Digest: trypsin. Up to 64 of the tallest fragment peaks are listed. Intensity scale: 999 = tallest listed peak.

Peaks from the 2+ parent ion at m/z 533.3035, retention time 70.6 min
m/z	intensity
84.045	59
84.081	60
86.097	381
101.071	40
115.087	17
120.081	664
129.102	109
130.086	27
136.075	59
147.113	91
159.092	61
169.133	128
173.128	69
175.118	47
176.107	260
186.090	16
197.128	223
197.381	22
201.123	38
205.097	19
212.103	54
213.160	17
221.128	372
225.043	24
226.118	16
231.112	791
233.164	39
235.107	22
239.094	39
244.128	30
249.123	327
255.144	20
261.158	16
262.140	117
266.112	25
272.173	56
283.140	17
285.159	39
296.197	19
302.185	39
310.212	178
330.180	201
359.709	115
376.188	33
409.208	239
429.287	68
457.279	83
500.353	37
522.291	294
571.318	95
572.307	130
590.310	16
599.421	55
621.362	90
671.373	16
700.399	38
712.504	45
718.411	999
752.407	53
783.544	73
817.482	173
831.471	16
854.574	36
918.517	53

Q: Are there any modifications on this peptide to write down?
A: No.

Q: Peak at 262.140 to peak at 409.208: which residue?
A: The difference is 147.068, which corresponds to phenylalanine (F), residue mass 147.068.

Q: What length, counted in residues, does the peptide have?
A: Length: 9 residues.

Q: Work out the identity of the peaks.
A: y1+ (147.113), y2+ (262.140), y3+ (409.208), y4+ (522.291), y5+ (621.362), y6+ (718.411), y6++ (359.709), y7+ (817.482), b2+ (249.123), y1-H2O+ (129.102), y1-NH3+ (130.086), y2-H2O+ (244.128), y6-H2O+ (700.399), b2-H2O+ (231.112), b3-H2O+ (330.180), a2+ (221.128), int VP-CO (169.133), int TV-CO (173.128), int VP (197.128), int TV (201.123), int VL (213.160), int LF-CO (233.164), int LF (261.158), int VPV (296.197), int PVL (310.212), int LFD (376.188), int PVLF (457.279), int PVLFD (572.307), imm(K-NH3) (84.081), imm(L/I) (86.097), imm(F) (120.081)

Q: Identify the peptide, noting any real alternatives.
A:
#1 FTVPVLFDK - high